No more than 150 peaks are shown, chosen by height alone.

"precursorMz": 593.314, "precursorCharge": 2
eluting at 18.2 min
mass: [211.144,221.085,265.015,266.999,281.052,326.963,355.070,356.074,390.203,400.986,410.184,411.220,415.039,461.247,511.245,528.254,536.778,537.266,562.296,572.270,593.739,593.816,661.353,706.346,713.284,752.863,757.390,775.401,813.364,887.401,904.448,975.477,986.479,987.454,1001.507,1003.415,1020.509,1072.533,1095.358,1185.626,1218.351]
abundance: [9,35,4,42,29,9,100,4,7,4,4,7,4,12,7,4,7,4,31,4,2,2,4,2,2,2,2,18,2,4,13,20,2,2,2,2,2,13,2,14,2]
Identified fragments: 211.144 b2; 390.203 y3; 411.220 b4; 461.247 y4; 511.245 int(PAENV); 528.254 y10-NH3²⁺; 536.778 y10²⁺; 562.296 y5; 661.353 y6; 757.390 y7-H2O; 775.401 y7; 887.401 y8-NH3; 904.448 y8; 975.477 y9; 1072.533 y10
Shortlist:
1. IPAENVTATNR - almost certain, 99%
Modified residues: none
Elemental formula: C49H84N16O18
Bonds covered: 8 of 10
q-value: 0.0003
Precursor neutral mass: 1184.613 Da
Stretches of unproven order: T9-R11

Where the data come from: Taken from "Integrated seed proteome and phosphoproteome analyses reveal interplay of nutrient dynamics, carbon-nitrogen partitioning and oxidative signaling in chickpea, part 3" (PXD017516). organism=Cicer arietinum. enzyme=trypsin. The experiment used TripleTOF 6600 as its mass spectrometer.